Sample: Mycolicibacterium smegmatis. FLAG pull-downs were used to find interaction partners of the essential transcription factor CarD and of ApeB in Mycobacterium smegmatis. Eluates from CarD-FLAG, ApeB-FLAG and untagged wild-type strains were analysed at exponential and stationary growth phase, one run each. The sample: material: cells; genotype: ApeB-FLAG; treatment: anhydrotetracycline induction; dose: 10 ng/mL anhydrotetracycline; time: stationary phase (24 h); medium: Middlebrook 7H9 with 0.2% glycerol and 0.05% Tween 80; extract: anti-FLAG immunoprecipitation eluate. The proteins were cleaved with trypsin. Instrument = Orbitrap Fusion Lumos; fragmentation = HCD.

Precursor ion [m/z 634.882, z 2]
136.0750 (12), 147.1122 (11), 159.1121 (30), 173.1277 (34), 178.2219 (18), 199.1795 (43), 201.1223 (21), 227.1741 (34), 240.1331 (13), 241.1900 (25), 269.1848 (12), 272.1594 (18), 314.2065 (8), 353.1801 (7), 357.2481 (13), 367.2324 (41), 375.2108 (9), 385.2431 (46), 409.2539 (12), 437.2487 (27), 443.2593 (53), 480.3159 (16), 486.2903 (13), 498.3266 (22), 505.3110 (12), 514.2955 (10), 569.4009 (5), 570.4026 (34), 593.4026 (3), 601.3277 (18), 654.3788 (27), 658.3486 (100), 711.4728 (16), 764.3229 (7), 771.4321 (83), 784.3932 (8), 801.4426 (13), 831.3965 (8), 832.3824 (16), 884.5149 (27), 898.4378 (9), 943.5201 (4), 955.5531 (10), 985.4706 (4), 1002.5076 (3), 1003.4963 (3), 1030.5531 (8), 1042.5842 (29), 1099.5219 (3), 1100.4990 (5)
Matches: {"LLSAILGSAPQAK": "firm, 99%"}
Share of listed intensity explained: 60%
Backbone bonds with an ion: 9 of 12
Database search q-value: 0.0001
Peak labels: y7+ 658.3486; y8+ 771.4321; y4+ 443.2593; b4+ 385.2431; a2+ 199.1795; b4-H2O+ 367.2324; b2+ 227.1741; y11+ 1042.5842; y9+ 884.5149; b5+ 498.3266; y2-NH3+ 201.1223; y6+ 601.3277; int. LSA 272.1594; b5-H2O+ 480.3159; a4+ 357.2481; y1+ 147.1122; y5+ 514.2955; y10+ 955.5531; b3+ 314.2065; b6-H2O+ 593.4026